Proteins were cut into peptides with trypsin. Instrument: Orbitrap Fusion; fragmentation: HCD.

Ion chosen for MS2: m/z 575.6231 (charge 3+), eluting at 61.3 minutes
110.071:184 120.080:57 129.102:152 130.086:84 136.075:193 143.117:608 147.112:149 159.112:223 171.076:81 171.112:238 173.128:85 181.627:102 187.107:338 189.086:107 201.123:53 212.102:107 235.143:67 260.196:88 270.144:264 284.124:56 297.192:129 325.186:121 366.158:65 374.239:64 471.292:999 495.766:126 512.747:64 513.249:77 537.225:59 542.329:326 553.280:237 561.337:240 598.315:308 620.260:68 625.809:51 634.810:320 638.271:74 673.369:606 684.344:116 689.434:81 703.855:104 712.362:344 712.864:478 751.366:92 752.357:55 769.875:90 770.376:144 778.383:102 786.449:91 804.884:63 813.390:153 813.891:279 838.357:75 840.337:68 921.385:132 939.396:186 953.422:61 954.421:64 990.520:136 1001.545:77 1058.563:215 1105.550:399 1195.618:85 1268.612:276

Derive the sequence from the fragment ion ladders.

The precursor ion (m/z 575.6231, charge 3+) has a neutral mass of 1723.847 Da.

Beginning at water plus a proton (19.018), read the y ions from the C-terminus:
y1 147.112: +128.094 = K
y2 260.196: +113.084 = L/I
y? 374.239: +114.043 = maybe N, or G + G
y? 471.292: +97.053 = P
y? 542.329: +71.037 = A
y? 673.369: +131.040 = M
y? 786.449: +113.080 = L/I
y? 1001.545: +215.096 = a gap that fits N + T, or Q + S (order open)
y? 1058.563: +57.018 = G
y? 1195.618: +137.055 = H
Last y ion to whole peptide (MH+): 529.24 = residues not identified by this step

Reading the b ions from the N-terminus, with a proton (1.007) as the start:
b2 187.107: +186.100 = a gap that fits S + V (order open)
b? 838.357: +651.250 = residues not identified by this step
b? 939.396: +101.039 = T

Across the two ladders, b 187.107 to the complement of y 1195.618: 343.14 = residues not identified by this step
Across the two ladders, b 838.357 to the complement of y 1001.545: 114.04 = N

Combined: [gap 186.100][gap 343.14]HGNTLMAP[gap 114.043]LK. These steps give only the mass of each gap. Each L may be isoleucine.

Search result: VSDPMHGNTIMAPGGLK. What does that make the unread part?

186.100: VS, 186.100 by calculation
343.14: DPM, 343.120 by calculation
114.043: GG, 114.043 by calculation
Whole peptide: calculated 1723.839 Da, measured 1723.847.

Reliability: 90%
Ions assigned: 147.112 -> y1+, 260.196 -> y2+, 159.112 -> y3++, 374.239 -> y4+, 471.292 -> y5+, 542.329 -> y6+, 673.369 -> y7+, 786.449 -> y8+, 1001.545 -> y10+, 1058.563 -> y11+, 1195.618 -> y12+, 598.315 -> y12++, 712.362 -> y14++, 769.875 -> y15++, 813.390 -> y16++, 187.107 -> b2+, 838.357 -> b8+, 939.396 -> b9+, 129.102 -> y1-H2O+, 130.086 -> y1-NH3+, 804.884 -> y16-NH3++, 284.124 -> b3-H2O+, 921.385 -> b9-H2O+, 143.117 -> GL-CO internal, 171.112 -> GL internal, 212.102 -> PGG internal, 325.186 -> PGGL internal, 366.158 -> PMH internal, 537.225 -> PMHGN internal, 638.271 -> PMHGNT internal, 110.071 -> Imm-H, 712.864 -> y14++ isotope, 770.376 -> y15++ isotope, 813.891 -> y16++ isotope